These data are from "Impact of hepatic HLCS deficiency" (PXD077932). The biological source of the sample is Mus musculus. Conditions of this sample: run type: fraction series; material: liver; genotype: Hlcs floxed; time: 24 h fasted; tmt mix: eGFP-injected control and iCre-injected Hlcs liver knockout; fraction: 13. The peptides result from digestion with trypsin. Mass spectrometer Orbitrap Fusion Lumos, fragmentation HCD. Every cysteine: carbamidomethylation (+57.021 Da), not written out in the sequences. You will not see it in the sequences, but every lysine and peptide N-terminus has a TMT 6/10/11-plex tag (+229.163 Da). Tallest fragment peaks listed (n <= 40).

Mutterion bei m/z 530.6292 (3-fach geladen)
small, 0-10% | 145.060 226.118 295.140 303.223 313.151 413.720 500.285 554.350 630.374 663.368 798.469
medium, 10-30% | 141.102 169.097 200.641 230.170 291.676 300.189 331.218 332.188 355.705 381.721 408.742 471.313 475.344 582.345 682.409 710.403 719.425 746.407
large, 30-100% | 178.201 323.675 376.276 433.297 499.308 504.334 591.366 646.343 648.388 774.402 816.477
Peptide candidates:
  TPAM(ox)QPAGSAGK: confident
Mods: oxidation on M4
Theoretical neutral mass: 1588.8649 Da
Matched intensity: 74%
Backbone bonds with an ion: 10 of 11
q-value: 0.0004
Order taken from the database: P2-A3
Annotation: y1 +K (376.276) | y2 +G (433.297) | y3 +A (504.334) | y4 +S (591.366) | y5 +G (648.388) | y6 +A (719.425) | y7 +P (816.477) | y7^2 (408.742) | b1 +T (331.218) | b3 +PA (499.308) | b4 +M(ox) (646.343) | b5 +Q (774.402) | y5-H2O (630.374) | y7-H2O (798.469) | b4-CH4SO (582.345) | b5-CH4SO (710.403) | a1 (303.223) | a3 (471.313) | a5 (746.407) | internal PA-CO (141.102) | internal GS (145.060) | internal PA (169.097) | internal QP (226.118) | internal PAGS (313.151) | cleaved tag (230.170)